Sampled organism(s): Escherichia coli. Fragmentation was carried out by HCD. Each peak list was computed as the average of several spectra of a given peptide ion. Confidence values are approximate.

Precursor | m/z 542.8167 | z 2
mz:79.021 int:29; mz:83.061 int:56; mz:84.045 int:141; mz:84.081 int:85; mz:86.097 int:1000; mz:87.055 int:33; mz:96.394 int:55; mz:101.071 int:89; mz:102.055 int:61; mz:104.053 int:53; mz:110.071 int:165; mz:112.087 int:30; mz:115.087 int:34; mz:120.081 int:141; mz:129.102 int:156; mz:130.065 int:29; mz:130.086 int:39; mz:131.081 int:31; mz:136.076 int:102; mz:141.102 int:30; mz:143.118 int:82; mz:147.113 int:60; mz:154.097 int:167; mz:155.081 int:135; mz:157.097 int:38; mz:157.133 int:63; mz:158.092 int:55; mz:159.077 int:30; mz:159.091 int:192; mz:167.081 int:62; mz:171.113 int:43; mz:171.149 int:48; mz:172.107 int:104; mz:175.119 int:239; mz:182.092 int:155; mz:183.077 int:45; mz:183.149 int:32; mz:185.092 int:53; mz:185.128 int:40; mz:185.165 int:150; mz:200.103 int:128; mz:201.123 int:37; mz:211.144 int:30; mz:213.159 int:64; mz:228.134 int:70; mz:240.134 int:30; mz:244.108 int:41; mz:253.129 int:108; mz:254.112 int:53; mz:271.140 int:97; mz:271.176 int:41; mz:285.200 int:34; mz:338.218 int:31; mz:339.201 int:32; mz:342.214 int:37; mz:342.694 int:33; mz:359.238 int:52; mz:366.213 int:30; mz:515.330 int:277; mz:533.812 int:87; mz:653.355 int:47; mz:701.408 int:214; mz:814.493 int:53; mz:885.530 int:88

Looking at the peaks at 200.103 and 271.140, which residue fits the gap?
The two peaks differ by 71.037; this matches alanine (A), residue mass 71.037.

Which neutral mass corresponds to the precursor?
1083.619 Da, the result of (m/z minus 1.00728) times 2.

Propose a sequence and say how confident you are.
#1 QAALWGVALR: 99%

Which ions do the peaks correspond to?
86.10 → imm. L/I
515.33 → y5
175.12 → y1
701.41 → y6
159.09 → imm. W
129.10 → int GV-CO
182.09 → b2-H2O
84.05 → imm. Q-NH3
200.10 → b2
253.13 → b3-H2O
172.11 → a2
271.14 → b3
101.07 → a1
885.53 → y8
533.81 → precursor-H2O^2
143.12 → int VA-CO
228.13 → int GVA
157.13 → int AL-CO
158.09 → y1-NH3
254.11 → b3-NH3
814.49 → y7
359.24 → y3
183.08 → b2-NH3
171.11 → int VA
244.11 → int WG
271.18 → y2-NH3
185.13 → int AL
157.10 → int GV
342.21 → y3-NH3
342.69 → y6-NH3^2
366.21 → b4-H2O
112.09 → imm. R-NH3

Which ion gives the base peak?
The ion imm. L/I accounts for m/z 86.097: the immonium ion of leucine or isoleucine.

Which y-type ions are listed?
y1, y3, y5, y6, y7 and y8.

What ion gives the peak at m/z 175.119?
The ion y1 accounts for m/z 175.119: the last residue (R), charge 1+.